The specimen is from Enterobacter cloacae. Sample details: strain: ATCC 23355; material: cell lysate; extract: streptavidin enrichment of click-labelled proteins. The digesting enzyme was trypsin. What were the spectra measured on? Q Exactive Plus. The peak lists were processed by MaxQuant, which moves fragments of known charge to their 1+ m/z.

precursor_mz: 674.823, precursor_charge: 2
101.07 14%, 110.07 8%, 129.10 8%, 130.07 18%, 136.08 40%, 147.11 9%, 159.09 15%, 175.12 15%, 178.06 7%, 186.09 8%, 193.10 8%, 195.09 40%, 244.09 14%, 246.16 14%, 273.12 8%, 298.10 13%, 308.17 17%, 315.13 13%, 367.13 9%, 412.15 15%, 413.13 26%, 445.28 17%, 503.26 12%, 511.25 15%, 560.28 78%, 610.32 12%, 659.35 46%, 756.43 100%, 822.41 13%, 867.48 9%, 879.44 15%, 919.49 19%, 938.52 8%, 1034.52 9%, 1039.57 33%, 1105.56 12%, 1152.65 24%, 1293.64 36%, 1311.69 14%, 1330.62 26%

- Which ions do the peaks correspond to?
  {"147.11": "y1 +K", "445.28": "y4 +AQV", "756.43": "y7 +PVD", "919.49": "y8 +Y", "1034.52": "y9 +D", "1105.56": "y10 +A", "244.09": "b2 +QD", "315.13": "b3 +A", "129.10": "y1-H2O", "298.10": "b3-NH3", "412.15": "b4-H2O", "413.13": "b4-NH3", "101.07": "a1", "511.25": "PVDAQ internal", "610.32": "PVDAQV internal", "136.08": "immonium Y"}

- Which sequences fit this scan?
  {"QDADYPVDAQVK": 0.99}

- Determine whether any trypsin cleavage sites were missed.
  None present.